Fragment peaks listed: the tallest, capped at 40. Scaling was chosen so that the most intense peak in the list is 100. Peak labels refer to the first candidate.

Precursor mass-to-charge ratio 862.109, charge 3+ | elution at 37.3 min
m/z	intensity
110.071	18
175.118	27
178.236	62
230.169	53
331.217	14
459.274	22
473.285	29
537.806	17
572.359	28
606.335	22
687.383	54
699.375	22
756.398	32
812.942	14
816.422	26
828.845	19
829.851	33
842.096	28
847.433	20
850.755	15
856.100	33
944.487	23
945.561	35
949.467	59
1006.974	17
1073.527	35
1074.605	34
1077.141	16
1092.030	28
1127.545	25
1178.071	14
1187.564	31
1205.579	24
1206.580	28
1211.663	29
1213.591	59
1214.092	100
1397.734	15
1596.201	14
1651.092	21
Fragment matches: {"H immonium": 110.071, "y1": 175.118, "intact tag": 230.169, "b1": 331.217, "b3": 459.274, "y6 2+": 473.285, "y7 2+": 537.806, "b4": 572.359, "y8 2+": 606.335, "b5": 687.383, "y9 2+": 699.375, "y10 2+": 756.398, "b6": 816.422, "parent-H2O 3+": 856.100, "b7": 944.487, "y6": 945.561, "y13 2+": 949.467, "y14 2+": 1006.974, "b8": 1073.527, "y7": 1074.605, "b15 2+": 1092.030, "y17 2+": 1127.545, "b9": 1187.564, "y8": 1211.663, "y9": 1397.734}
ID: [TMT6plex]-TAGIDEQENWHEGK[TMT6plex]ENIR [firm, 99%]
Bonds covered: 13 of 17; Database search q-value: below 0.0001; From protein: Cytosol aminopeptidase (LAP3, A0ABI7ZES9); Location: 105-122; Residues whose order the peaks leave open: A2-G3, G13-E15, N16-I17

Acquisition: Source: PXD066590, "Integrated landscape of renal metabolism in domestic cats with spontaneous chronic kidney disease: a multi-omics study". Derived from Felis catus. Recorded for this sample: material: kidney cortex. Digestion protease: trypsin. The experiment used Orbitrap Fusion Lumos as its mass spectrometer.